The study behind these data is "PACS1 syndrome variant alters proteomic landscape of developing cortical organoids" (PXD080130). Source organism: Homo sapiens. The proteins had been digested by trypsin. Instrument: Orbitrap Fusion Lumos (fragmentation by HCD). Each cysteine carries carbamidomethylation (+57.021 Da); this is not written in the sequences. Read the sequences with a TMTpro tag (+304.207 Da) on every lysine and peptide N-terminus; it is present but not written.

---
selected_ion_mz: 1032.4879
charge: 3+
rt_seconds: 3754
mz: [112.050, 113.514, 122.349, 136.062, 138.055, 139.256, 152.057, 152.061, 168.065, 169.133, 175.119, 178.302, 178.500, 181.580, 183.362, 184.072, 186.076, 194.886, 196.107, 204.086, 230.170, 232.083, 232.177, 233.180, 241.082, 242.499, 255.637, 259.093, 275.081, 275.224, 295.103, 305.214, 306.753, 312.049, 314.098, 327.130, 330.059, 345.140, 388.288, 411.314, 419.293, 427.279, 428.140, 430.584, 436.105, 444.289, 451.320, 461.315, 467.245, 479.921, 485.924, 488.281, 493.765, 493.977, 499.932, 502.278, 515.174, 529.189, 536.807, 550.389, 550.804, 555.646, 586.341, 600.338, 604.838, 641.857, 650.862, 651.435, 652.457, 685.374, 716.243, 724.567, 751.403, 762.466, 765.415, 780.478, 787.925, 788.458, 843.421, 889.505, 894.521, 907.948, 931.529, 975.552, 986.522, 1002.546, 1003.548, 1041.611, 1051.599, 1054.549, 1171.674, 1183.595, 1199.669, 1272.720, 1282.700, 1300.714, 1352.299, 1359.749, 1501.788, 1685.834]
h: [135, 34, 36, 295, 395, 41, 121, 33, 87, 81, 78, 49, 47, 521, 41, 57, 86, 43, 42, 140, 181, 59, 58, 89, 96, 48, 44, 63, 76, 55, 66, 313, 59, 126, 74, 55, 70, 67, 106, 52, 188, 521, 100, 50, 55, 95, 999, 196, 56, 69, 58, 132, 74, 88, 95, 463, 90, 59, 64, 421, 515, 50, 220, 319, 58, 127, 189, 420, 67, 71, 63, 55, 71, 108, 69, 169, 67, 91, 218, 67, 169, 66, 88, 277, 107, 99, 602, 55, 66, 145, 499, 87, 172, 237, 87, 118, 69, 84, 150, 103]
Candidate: RPTETNPVTSNS(+79.97)DEECNETVK [moderate, 70%]; else RPTETNPVTS(+79.97)NSDEECNETVK [very weak, 25%]
The peaks do not settle the modification site.
Protein match: Transcriptional regulator ATRX (ATRX, P46100); Species: Homo sapiens
Fragment matches for the leading candidate: 451.320: y1+, 1003.548: b6+, 550.804: b7++, 1171.674: a8+, 502.278: b6++, 550.389: y2+, 651.435: y3+, 600.338: b8++, 305.214: whole tag, 975.552: a6+, 1272.720: a9+, 843.421: b13-H3PO4++, 461.315: b1+, 650.862: b9++, 1199.669: b8+, 780.478: y4+, 894.521: y5+, 1501.788: b11+, 1054.549: y6+, 641.857: b9-H2O++, 1300.714: b9+, 762.466: y4-H2O+, 986.522: b6-NH3+, 1685.834: b13-H3PO4+, 241.082: EE-H2O internal, 788.458: b4+, 1282.700: b9-H2O+, 1183.595: y7+, 275.081: CN internal, 493.765: b6-NH3++, 685.374: b10-H2O++, 751.403: b11++, 345.140: ETN internal, 889.505: b5+, 907.948: b14-H3PO4++, 259.093: EE internal, 327.130: ETN-H2O internal